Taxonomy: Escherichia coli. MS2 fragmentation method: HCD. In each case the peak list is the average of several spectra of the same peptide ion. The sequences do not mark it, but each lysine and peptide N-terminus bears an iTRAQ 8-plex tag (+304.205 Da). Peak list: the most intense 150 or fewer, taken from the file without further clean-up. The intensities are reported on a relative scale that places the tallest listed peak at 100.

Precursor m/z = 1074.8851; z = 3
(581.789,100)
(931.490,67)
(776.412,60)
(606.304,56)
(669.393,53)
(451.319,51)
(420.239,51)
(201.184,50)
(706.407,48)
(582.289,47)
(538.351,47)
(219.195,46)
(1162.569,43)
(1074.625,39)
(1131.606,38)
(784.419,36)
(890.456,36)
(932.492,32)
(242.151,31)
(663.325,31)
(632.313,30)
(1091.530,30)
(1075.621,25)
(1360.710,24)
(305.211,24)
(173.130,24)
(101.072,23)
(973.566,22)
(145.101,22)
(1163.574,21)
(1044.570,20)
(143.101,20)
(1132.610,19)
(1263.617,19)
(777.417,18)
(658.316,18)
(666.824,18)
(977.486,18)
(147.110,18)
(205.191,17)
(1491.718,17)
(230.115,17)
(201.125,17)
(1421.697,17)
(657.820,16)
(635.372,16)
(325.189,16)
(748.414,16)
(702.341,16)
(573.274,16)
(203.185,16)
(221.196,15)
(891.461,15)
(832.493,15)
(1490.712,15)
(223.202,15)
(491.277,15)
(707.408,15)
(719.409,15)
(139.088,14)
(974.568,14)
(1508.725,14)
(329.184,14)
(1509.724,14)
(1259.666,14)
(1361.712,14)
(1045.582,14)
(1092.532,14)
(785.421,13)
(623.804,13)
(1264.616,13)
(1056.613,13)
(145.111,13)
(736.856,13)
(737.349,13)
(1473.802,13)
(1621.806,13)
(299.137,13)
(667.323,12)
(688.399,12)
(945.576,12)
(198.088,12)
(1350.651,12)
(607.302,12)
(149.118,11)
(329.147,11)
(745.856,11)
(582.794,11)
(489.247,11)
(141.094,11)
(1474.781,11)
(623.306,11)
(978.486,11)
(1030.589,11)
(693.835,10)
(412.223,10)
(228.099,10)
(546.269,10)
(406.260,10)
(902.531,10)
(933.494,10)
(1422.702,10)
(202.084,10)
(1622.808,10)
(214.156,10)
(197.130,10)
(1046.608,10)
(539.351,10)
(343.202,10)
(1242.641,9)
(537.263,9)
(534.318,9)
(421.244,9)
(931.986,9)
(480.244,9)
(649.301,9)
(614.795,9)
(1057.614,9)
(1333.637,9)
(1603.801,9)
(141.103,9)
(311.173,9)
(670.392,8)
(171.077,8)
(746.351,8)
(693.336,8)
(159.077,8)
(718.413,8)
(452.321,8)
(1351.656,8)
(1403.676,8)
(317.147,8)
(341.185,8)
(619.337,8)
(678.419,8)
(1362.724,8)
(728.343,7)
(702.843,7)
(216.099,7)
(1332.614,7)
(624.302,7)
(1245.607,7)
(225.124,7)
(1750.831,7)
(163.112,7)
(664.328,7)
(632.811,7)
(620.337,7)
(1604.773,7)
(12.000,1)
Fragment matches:
y1 +K 451.319
y2 +S 538.351
y3 +M 669.393
y4 +D 784.419
y5 +F 931.490
y6 +I 1044.570
y7 +S 1131.606
y8 +Q 1259.666
y9 +T 1360.710
y10 +L 1473.802
b1 +D 420.239
b2 +A 491.277
b3 +N[Deamidated] 606.304
b4 +G 663.325
b5 +I 776.412
b6 +N 890.456
b7 +S 977.486
b8 +N 1091.530
b9 +A 1162.569
b10 +T 1263.617
b11 +S 1350.651
b12 +A 1421.697
b13 +S 1508.725
b14 +L 1621.806
y8-NH3 1242.641
b10-H2O 1245.607
b11-NH3 1333.637
b12-H2O 1403.676
b13-H2O 1490.712
b14-H2O 1603.801
b14-NH3 1604.773
a5 748.414
internal SA 159.077
internal SL-CO 173.130
internal QS-H2O 198.088
internal SL 201.125
internal NS 202.084
internal LQ-CO 214.156
internal QS 216.099
internal TQ 230.115
internal LQ 242.151
internal TQS-H2O 299.137
internal SLQ-H2O 311.173
internal TQS 317.147
internal QLT-H2O 325.189
internal SLQ 329.184
internal QLT 343.202
Imm-Q 101.072
intact tag 305.211
b1 isotope 421.244
y1 isotope 452.321
y2 isotope 539.351
b3 isotope 607.302
b4 isotope 664.328
y3 isotope 670.392
b5 isotope 777.417
y4 isotope 785.421
b6 isotope 891.461
y5 isotope 932.492
y5 2nd isotope 933.494
b7 isotope 978.486
y6 isotope 1045.582
b8 isotope 1092.532
y7 isotope 1132.610
b9 isotope 1163.574
b10 isotope 1264.616
b11 isotope 1351.656
y9 isotope 1361.712
y9 2nd isotope 1362.724
b12 isotope 1422.702
b13-H2O isotope 1491.718
b13 isotope 1509.724
b14 isotope 1622.808
Possible identities:
* DAN[Deamidated]GINSNATSASLQLTQSIFDMSK | 99%
PTMs: deamidation on N3
Monoisotopic mass: 3221.6335 Da
Explained intensity: 55%
Bond coverage: 24 of 24
Protein match: Outer membrane protein TolC (tolC, P02930)
Residues whose order the peaks leave open: none